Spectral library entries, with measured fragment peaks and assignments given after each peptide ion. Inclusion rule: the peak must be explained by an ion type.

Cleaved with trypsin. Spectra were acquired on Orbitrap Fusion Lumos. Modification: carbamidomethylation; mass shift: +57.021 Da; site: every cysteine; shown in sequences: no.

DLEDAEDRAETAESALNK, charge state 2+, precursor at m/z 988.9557
201.12|71 a2
229.12|38 b2
244.13|39 y2-17
261.16|100 y2
358.16|13 b3
374.24|31 y3
473.19|11 b4
532.31|28 y5
614.26|17 b11-18(2+)
623.27|21 b11(2+)
649.78|15 b12-18(2+)
723.30|12 b13(2+)
752.87|19 y14(2+)
944.40|14 b8
1144.48|53 b10
1245.52|30 b11
1288.57|17 a12
1316.57|33 b12
1417.62|29 a13
1445.61|55 b13
1514.62|20 b14-18
1532.64|30 b14
1575.69|73 a15
1603.68|81 b15
1688.77|66 a16
1716.76|49 b16
1830.80|25 b17
Match confidence: 99%

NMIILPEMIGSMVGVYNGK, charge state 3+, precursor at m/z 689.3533
199.18|16 internal II-28
204.13|18 y2
211.14|11 internal LP
218.10|45 a2
227.10|38 internal PE
227.17|22 internal II
246.09|42 b2
301.15|13 y3-17
318.18|33 y3
331.18|12 a3
340.19|12 internal LPE
358.14|35 internal PEM
359.17|82 b3
464.21|17 y4-17
471.23|24 internal LPEM
472.26|56 b4
481.24|49 y4
580.30|13 y5
585.34|24 b5
620.30|13 y6-17
637.33|100 y6
736.40|67 y7
811.44|12 b7
867.43|15 y8
942.47|15 b8
954.47|19 y9
1011.49|72 y10
Match confidence: 99%

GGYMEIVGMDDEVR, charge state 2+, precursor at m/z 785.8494
136.07|62 Imm-Y
175.12|20 y1
261.09|20 internal ME
267.12|6 internal YM-28
274.19|20 y2
278.11|33 b3
295.11|5 internal YM
374.17|5 internal MEI
403.23|17 y3
409.15|6 b4
510.20|9 a5
518.26|22 y4
538.20|12 b5
633.28|12 y5
764.32|15 y6
821.35|100 y7
920.41|88 y8
1033.50|41 y9
1144.54|7 y10-18
1162.54|30 y10
1293.58|8 y11
Match confidence: 99%

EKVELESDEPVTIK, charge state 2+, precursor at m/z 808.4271
147.11|47 y1
201.12|23 internal VT
240.13|100 b2-18
242.19|20 y2-18
258.14|32 b2
339.20|29 b3-18
357.21|49 b3
361.24|41 y3
486.25|19 b4
557.36|60 y5
686.41|18 y6
888.46|41 y8
1017.51|46 y9
1130.60|49 y10
1259.63|70 y11
1358.69|54 y12
Match confidence: 99%

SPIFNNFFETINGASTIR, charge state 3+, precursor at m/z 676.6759
175.12|31 y1
185.09|8 b2
187.14|12 internal TI-28
197.13|14 internal TI-18
200.14|10 internal IN-28
215.14|13 internal TI
228.13|12 internal IN
277.12|11 internal FE
376.16|11 internal FNN
476.28|16 y4
547.31|10 y5
604.34|45 y6
673.33|21 b6
701.35|24 y7-17
718.38|100 y7
820.40|18 b7
831.46|17 y8
932.51|11 y9
967.45|8 b8
1061.56|9 y10
1179.54|9 b10-18
Match confidence: 99%